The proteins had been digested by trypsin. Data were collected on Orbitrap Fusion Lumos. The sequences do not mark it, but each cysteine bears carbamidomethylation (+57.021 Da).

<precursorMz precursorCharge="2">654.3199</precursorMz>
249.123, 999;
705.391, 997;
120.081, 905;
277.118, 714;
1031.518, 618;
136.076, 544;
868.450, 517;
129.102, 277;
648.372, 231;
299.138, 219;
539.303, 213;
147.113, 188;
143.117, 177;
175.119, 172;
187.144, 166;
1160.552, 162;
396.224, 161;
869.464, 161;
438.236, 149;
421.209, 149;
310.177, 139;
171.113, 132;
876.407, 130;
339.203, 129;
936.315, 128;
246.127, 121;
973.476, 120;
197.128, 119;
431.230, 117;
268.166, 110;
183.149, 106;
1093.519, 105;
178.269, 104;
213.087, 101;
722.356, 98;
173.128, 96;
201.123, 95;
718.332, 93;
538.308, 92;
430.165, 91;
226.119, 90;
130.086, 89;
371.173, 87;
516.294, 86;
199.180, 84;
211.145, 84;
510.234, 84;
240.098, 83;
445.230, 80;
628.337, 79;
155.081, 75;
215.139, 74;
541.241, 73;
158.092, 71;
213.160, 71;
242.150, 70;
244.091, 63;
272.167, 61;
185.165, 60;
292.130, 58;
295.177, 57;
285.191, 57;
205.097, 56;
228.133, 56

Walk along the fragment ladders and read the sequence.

The uncharged mass of the precursor at m/z 654.3199 (2+) is 1306.625 Da.

y-ion ladder, read starting at the C-terminus, from H2O plus a proton (19.018):
y1 147.113: +128.095 = K
y2 310.177: +163.064 = Y
y3 438.236: +128.059 = Q
y5 648.372: +210.136 = a mass that would fit L/I + P
y6 705.391: +57.019 = G
y7 868.450: +163.059 = Y
y8 1031.518: +163.068 = Y
y9 1160.552: +129.034 = E
Between the last y ion and the whole peptide (MH+): 147.08 = F

From these steps alone: FEYYG{210.136}QYK.

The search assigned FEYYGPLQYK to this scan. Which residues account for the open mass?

210.136 Da is PL, whose residues add up to 210.137.
Calculated mass 1306.623 Da; observed 1306.625 Da.

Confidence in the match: almost certain
Assignments:
120.081  Imm-F
129.102  y1-H2O
130.086  y1-NH3
136.076  Imm-Y
147.113  y1
155.081  internal-GP
183.149  internal-PL-CO
211.145  internal-PL
242.150  internal-LQ
249.123  a2
268.166  internal-GPL
277.118  b2
292.130  internal-QY
310.177  y2
339.203  internal-PLQ
396.224  internal-GPLQ
421.209  y3-NH3
431.230  internal-YGPL
438.236  y3
648.372  y5
705.391  y6
868.450  y7
1031.518  y8
1160.552  y9